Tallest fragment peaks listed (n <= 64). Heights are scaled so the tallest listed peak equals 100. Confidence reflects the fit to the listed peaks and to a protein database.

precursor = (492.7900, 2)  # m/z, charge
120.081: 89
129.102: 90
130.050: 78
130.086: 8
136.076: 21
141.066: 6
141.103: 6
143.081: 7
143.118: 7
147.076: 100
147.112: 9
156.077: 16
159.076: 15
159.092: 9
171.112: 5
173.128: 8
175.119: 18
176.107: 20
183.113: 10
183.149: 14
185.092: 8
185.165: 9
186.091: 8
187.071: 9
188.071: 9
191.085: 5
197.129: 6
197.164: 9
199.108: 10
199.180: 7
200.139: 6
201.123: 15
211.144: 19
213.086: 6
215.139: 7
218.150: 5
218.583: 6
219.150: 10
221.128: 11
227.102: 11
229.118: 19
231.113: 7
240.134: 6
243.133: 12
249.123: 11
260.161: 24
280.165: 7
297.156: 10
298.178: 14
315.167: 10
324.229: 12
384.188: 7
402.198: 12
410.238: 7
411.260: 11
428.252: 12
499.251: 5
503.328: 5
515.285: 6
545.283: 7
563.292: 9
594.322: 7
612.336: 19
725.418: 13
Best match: DAKSPIILQ
Match confidence: confident, 99%
PTMs: none | Mass error: +0.3 ppm | Explained intensity: 38% | Cleavages seen: 7 of 8 | Cleavage: one end was not made by the enzyme
Interpreted peaks: y1 +Q at 147.08, y2 +L at 260.16, b2 +DA at 187.07, b3 +K at 315.17, b4 +S at 402.20, b5 +P at 499.25, b6 +I at 612.34, b7 +I at 725.42, y1-NH3 at 130.05, y2-NH3 at 243.13, b3-H2O at 297.16, b4-H2O at 384.19, b6-H2O at 594.32, a2 at 159.08, SPI-H2O internal at 280.17, SPI internal at 298.18, PII internal at 324.23, SPII internal at 411.26

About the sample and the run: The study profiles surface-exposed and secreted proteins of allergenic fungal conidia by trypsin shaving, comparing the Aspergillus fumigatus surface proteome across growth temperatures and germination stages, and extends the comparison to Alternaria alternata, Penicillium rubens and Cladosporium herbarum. Live conidia washed in ammonium bicarbonate, shaved with trypsin for 5 min, filtered and dried; secreted proteins purified by C4 SPE and digested. Nano-RSLC C18 reversed-phase, Q Exactive Plus/HF, positive mode, Top10 DDA with HCD. Conditions of this sample: organism: Alternaria alternata; material: resting conidia. Peptides were generated by digestion with trypsin.